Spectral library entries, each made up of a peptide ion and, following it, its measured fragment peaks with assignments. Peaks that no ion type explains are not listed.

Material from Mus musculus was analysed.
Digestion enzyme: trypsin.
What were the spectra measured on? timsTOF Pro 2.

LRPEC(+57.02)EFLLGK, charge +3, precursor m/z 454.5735
MZ = 253.1648 | height = 63 | ann = b2-NH3
MZ = 317.2169 | height = 38 | ann = y3
MZ = 430.3004 | height = 53 | ann = y4
MZ = 496.2841 | height = 68 | ann = b4
MZ = 546.7701 | height = 16 | ann = y9²⁺
MZ = 550.2279 | height = 23 | ann = internal-C(+57.02)EFL
MZ = 577.3684 | height = 14 | ann = y5
MZ = 624.8237 | height = 16 | ann = y10²⁺
MZ = 656.3148 | height = 59 | ann = b5
MZ = 706.4124 | height = 16 | ann = y6
MZ = 757.3633 | height = 100 | ann = a6
MZ = 785.3509 | height = 17 | ann = b6
MZ = 904.4249 | height = 14 | ann = a7
MZ = 932.4302 | height = 28 | ann = b7
Certainty: 0.99

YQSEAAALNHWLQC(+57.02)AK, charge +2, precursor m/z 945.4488
MZ = 200.1370 | height = 22 | ann = y2-H2O
MZ = 292.1250 | height = 81 | ann = b2
MZ = 378.1797 | height = 76 | ann = y3
MZ = 379.1611 | height = 94 | ann = b3
MZ = 506.2428 | height = 21 | ann = y4
MZ = 619.3209 | height = 51 | ann = y5
MZ = 632.2657 | height = 31 | ann = b6-H2O
MZ = 656.3340 | height = 23 | ann = y11²⁺
MZ = 684.3253 | height = 20 | ann = b12-NH3²⁺
MZ = 721.3091 | height = 66 | ann = b7
MZ = 756.3668 | height = 33 | ann = y13²⁺
MZ = 788.3664 | height = 27 | ann = y6-NH3
MZ = 799.8882 | height = 100 | ann = y14²⁺
MZ = 805.3998 | height = 73 | ann = y6
MZ = 854.9072 | height = 22 | ann = y15-H2O²⁺
MZ = 936.9395 | height = 63 | ann = precursor-NH3²⁺
MZ = 1056.5057 | height = 72 | ann = y8
MZ = 1169.5897 | height = 66 | ann = y9
MZ = 1240.6329 | height = 84 | ann = y10
MZ = 1311.6727 | height = 46 | ann = y11
Certainty: 0.99

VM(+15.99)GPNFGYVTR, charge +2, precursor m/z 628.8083
MZ = 247.1093 | height = 8 | ann = b2
MZ = 276.1629 | height = 12 | ann = y2
MZ = 304.1292 | height = 7 | ann = b3
MZ = 358.2075 | height = 3 | ann = y3-NH3
MZ = 375.2307 | height = 11 | ann = y3
MZ = 416.1892 | height = 4 | ann = internal-GPNF
MZ = 468.7298 | height = 6 | ann = y8-NH3²⁺
MZ = 477.2408 | height = 7 | ann = y8²⁺
MZ = 497.2420 | height = 4 | ann = y9-NH3²⁺
MZ = 538.2974 | height = 6 | ann = y4
MZ = 547.2711 | height = 7 | ann = y10-CH4SO²⁺
MZ = 570.7572 | height = 3 | ann = y10-NH3²⁺
MZ = 579.2771 | height = 9 | ann = y10²⁺
MZ = 595.3164 | height = 50 | ann = y5
MZ = 596.8066 | height = 22 | ann = precursor-CH4SO²⁺
MZ = 598.2946 | height = 4 | ann = b6-CH4SO
MZ = 725.3601 | height = 5 | ann = y6-NH3
MZ = 742.3845 | height = 27 | ann = y6
MZ = 839.4040 | height = 5 | ann = y7-NH3
MZ = 856.4283 | height = 20 | ann = y7
MZ = 953.4843 | height = 38 | ann = y8
MZ = 964.4312 | height = 4 | ann = b9-NH3
MZ = 981.4642 | height = 40 | ann = b9
MZ = 992.4968 | height = 5 | ann = y9-H2O
MZ = 993.4750 | height = 13 | ann = y9-NH3
MZ = 1010.5017 | height = 100 | ann = y9
MZ = 1157.5428 | height = 4 | ann = y10
Certainty: 0.99